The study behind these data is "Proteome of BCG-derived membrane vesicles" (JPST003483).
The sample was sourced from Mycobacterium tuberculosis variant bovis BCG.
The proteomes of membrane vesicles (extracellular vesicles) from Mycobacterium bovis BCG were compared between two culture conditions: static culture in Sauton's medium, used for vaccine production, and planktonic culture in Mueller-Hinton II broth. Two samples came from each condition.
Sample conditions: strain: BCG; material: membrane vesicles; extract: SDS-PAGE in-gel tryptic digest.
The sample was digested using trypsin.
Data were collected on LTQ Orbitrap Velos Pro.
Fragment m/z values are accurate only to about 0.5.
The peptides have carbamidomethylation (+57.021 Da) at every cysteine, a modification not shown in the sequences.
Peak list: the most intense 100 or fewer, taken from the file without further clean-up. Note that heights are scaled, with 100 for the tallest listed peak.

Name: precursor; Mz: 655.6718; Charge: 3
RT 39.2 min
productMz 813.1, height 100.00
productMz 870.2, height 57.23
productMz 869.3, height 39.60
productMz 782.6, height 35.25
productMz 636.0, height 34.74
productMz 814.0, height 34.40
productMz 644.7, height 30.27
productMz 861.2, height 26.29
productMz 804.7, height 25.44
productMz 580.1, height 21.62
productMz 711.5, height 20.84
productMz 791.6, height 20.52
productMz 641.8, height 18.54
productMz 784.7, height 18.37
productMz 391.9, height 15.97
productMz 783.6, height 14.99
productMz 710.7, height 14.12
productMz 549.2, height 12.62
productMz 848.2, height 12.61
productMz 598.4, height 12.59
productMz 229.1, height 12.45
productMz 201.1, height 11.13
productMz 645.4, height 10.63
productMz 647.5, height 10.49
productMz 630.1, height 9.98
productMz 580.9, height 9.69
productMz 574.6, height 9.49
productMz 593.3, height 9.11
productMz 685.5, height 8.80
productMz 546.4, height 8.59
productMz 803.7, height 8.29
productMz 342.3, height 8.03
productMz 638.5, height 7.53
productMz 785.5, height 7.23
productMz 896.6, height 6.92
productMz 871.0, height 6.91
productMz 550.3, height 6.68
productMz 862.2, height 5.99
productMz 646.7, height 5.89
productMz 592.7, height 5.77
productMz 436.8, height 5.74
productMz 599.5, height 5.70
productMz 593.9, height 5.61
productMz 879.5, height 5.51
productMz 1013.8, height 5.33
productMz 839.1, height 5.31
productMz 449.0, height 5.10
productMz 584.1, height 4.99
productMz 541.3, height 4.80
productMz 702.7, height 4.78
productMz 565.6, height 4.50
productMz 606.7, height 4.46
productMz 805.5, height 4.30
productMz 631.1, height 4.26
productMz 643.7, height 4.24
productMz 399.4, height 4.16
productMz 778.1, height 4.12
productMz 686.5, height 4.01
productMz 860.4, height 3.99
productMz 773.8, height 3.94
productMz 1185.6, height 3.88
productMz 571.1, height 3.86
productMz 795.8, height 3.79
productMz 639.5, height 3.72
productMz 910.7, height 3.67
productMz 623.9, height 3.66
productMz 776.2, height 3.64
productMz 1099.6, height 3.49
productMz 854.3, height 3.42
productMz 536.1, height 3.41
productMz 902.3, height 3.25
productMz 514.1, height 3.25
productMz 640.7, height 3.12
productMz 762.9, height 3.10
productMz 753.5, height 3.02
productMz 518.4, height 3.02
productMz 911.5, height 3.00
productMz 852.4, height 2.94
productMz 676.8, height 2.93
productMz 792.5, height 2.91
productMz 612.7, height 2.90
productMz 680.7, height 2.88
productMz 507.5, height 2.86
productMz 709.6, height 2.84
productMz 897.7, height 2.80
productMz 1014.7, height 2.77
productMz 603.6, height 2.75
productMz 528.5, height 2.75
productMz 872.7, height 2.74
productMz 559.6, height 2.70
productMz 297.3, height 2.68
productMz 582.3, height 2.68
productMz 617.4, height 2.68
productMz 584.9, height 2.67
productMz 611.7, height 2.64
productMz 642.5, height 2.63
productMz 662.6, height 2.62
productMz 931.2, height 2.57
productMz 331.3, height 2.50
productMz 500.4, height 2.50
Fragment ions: y3 at 331.3; y6 at 598.4; y7 at 685.5; y8 at 782.6; y9 at 896.6; y9^2 at 449.0; y14^2 at 710.7; y17^2 at 869.3; b2 at 229.1; b3 at 342.3; b4 at 399.4; b5 at 546.4; y16-H2O^2 at 803.7; a2 at 201.1; y8^2 or b7^2 at 391.9; y6 iso1 at 599.5; y7 iso1 at 686.5; y8 iso1 at 783.6; y9 iso1 at 897.7
Candidates, best first:
* DLLGFVDGTENPSGPIAIK with a sodium ion in place of a proton (+21.982 Da); the site is not settled, 0.90
Source protein: Dye-decolorizing peroxidase (dyp, I6Y4U9); Organism: Mycobacterium tuberculosis; Measured neutral mass: 1963.994 Da